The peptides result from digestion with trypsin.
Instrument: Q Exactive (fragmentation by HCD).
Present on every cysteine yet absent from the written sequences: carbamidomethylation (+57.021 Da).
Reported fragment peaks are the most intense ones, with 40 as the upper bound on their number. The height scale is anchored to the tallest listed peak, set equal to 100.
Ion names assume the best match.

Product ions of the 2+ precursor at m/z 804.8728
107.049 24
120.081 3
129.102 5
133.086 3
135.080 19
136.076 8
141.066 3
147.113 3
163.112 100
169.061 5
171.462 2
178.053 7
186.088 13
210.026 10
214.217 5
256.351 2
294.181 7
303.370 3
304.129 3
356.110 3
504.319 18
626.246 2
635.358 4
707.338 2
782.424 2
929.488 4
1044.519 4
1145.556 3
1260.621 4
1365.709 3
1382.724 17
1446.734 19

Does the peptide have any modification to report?
No modifications to list.

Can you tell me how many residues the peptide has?
It contains 13 residues.

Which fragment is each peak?
  147.113 y1 +K
  294.181 y2 +F
  504.319 y4 +PI
  635.358 y5 +M
  782.424 y6 +F
  929.488 y7 +F
  1044.519 y8 +D
  1145.556 y9 +T
  186.088 b2 +AN
  129.102 y1-H2O
  169.061 b2-NH3
  120.081 Imm-F
  136.076 Imm-Y

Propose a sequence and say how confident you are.
1) ANYDTDFFMPIFK 99%

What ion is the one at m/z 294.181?
Ion: y2. m/z: 294.181. Corresponds to the last 2 residues (FK), charge 1+.

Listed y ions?
y1, y2, y4, y5, y6, y7, y8 and y9.

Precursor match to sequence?
Against the calculated m/z of 804.8738, the error is -1.2 ppm.

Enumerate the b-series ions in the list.
b2.